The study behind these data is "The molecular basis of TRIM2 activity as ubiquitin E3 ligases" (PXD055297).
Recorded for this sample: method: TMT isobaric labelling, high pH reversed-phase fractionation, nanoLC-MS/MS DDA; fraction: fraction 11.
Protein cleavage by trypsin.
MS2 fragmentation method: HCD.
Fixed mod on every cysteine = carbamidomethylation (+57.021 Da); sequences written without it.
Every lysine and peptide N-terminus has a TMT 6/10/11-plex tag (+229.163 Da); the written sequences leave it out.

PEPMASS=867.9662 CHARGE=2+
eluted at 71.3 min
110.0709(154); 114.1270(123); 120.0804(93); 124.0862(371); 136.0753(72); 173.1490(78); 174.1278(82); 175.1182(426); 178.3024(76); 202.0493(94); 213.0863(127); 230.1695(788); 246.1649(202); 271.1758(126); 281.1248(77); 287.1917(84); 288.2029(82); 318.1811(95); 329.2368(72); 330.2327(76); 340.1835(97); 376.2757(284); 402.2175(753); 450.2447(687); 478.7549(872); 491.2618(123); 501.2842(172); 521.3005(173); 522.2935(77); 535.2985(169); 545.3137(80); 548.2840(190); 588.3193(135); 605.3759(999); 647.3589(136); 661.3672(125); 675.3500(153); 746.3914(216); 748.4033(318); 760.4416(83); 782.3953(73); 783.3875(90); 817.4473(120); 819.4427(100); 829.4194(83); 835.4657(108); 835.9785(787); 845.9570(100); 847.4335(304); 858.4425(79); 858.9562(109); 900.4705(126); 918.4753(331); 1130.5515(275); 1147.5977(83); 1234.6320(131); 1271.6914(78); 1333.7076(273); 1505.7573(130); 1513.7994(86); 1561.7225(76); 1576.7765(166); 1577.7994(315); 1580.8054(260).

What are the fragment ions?
175.1182	y1
288.2029	y2
605.3759	y5
817.4473	y7
1147.5977	y11
1234.6320	y12
1333.7076	y13
287.1917	b1
402.2175	b2
501.2842	b3
588.3193	b4
675.3500	b5
746.3914	b6
847.4335	b7
918.4753	b8
1130.5515	b10
271.1758	y2-NH3
829.4194	b7-H2O
900.4705	b8-H2O
647.3589	a5
819.4427	a7
858.9562	p-H2O++
318.1811	LGF internal
120.0804	imm(F)
230.1695	cleaved tag

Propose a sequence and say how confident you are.
GDVSSATAPDLGFLR (confident, 99%)

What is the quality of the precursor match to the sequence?
The deviation from the calculated m/z of 867.9648 is +1.6 ppm.

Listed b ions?
b1, b2, b3, b4, b5, b6, b7, b8 and b10.

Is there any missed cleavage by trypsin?
Zero.

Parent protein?
Lysosomal-trafficking regulator (Lyst, P97412, Mus musculus), residues 1035 to 1049.